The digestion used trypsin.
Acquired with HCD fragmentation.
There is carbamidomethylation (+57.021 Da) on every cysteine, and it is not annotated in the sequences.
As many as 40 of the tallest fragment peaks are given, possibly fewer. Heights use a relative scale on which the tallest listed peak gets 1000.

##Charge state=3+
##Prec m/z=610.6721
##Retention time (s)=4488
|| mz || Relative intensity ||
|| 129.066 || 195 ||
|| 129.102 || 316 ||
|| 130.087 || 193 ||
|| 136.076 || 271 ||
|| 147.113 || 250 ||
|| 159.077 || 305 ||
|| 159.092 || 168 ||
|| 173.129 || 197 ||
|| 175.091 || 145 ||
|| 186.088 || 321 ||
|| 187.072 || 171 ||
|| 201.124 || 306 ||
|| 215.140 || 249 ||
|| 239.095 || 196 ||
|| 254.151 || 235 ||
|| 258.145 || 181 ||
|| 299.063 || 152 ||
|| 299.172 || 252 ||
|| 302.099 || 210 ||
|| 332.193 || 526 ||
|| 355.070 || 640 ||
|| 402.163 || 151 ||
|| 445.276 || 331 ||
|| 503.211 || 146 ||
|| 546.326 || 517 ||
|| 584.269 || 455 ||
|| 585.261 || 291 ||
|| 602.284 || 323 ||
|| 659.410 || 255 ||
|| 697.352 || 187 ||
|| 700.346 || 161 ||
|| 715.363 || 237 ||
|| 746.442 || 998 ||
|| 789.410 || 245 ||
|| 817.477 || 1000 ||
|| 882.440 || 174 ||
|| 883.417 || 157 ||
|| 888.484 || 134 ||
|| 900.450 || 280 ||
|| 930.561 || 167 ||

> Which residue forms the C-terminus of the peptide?
K, lysine.

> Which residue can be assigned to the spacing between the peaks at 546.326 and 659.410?
Delta = 113.084; match: leucine or isoleucine (L/I) (residue mass 113.084).

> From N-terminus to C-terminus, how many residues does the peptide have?
Peptide length = 18 residues.

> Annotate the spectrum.
147.113 y1+, 332.193 y3+, 445.276 y4+, 546.326 y5+, 659.410 y6+, 746.442 y7+, 817.477 y8+, 930.561 y9+, 159.077 b2+, 402.163 b4+, 503.211 b5+, 602.284 b6+, 715.363 b7+, 900.450 b9+, 129.102 y1-H2O+, 130.087 y1-NH3+, 258.145 y2-NH3+, 584.269 b6-H2O+, 697.352 b7-H2O+, 882.440 b9-H2O+, 883.417 b9-NH3+, 173.129 int TV-CO, 186.088 int GQ, 187.072 int GE, 201.124 int TV, 215.140 int LT, 299.172 int IGQ

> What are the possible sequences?
TGENTVIGQIASLTLGQK
Confidence in the match: confident, 99%

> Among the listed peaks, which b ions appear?
b2, b4, b5, b6, b7 and b9.